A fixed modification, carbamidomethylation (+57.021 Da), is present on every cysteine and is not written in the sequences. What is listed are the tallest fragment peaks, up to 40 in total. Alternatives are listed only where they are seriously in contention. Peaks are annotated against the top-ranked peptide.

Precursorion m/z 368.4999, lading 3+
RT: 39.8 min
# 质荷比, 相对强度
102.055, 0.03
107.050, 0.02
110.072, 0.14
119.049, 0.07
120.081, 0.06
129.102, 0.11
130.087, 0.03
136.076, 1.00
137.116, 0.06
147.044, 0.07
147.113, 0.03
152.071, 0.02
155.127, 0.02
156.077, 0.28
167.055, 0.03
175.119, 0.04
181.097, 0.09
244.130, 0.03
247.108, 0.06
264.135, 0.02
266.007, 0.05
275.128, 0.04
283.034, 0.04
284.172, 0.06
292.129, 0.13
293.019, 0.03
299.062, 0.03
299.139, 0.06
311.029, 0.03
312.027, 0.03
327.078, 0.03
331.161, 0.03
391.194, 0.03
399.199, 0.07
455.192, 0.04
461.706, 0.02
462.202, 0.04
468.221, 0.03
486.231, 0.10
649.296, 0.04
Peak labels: y1 +H at 156.077; y2 +K at 284.172; y3 +N(deam) at 399.199; y4 +S at 486.231; y5 +Y at 649.296; b2 +YQ at 292.129; b3 +Y at 455.192; y4-H2O at 468.221; y7-H2O++ at 461.706; y7-NH3++ at 462.202; a2 at 264.135; N(deam)K internal at 244.130; SN(deam)K internal at 331.161; imm. H at 110.072; imm. Y at 136.076
ID: YQYYSN(deam)KH - 99%
Molecular formula: C51H66N12O16 | Calculated mass: 1102.4720 Da | Precursor mass error: +5.3 ppm | Matched intensity: 65% | Protein match: Phospholipase A2, membrane associated (PLA2G2A, P14555) | Residues: 129-136 | Species: Homo sapiens

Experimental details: Derived from Homo sapiens. Sample conditions: material: FFPE prostate tissue; extract: whole cell protein extract; method: super-SILAC spike-in, SAX fractionation, Q Exactive. The spectra were recorded with HCD fragmentation.